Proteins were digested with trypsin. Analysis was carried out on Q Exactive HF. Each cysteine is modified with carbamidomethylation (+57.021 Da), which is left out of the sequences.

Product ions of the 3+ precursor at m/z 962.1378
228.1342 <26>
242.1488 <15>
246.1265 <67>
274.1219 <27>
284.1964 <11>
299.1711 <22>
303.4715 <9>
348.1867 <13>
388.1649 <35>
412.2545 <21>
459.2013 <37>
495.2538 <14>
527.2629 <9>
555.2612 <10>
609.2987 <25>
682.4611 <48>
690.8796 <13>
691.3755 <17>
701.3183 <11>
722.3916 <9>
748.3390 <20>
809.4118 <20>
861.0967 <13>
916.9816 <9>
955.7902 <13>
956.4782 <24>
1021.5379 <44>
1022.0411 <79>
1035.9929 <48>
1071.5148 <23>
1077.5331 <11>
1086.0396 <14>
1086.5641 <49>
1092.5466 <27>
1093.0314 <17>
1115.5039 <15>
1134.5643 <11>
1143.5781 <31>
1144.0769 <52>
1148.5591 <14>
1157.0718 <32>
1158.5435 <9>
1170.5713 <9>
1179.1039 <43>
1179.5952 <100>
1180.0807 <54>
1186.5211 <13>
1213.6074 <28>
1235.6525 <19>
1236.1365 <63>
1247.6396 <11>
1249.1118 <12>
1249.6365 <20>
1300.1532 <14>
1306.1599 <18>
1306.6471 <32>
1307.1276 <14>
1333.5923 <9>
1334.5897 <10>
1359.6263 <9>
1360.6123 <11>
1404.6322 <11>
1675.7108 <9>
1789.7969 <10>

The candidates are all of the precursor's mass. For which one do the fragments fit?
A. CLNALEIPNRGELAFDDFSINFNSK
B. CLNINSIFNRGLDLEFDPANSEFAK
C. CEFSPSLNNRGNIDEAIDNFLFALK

Candidate A: CLNALEIPNRGELAFDDFSINFNSK. Matches (b and y ions) = 20 for A, 4 for B and 0 for C.

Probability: 0.99
Interpreted peaks: 246.1265 -> a2, 274.1219 -> b2, 299.1711 -> internal LNA, 348.1867 -> y3, 388.1649 -> b3, 412.2545 -> internal LNAL, 459.2013 -> b4, 495.2538 -> y4, 527.2629 -> y9-H2O²⁺, 555.2612 -> b5-NH3, 609.2987 -> y5, 701.3183 -> b6, 722.3916 -> y6, 809.4118 -> y7, 956.4782 -> y8, 1035.9929 -> y18²⁺, 1071.5148 -> y9, 1092.5466 -> y19²⁺, 1148.5591 -> y20-NH3²⁺, 1157.0718 -> y20²⁺, 1186.5211 -> y10, 1213.6074 -> y21²⁺, 1249.1118 -> y22²⁺, 1306.1599 -> y23²⁺, 1333.5923 -> y11, 1334.5897 -> y11 M+1, 1404.6322 -> y12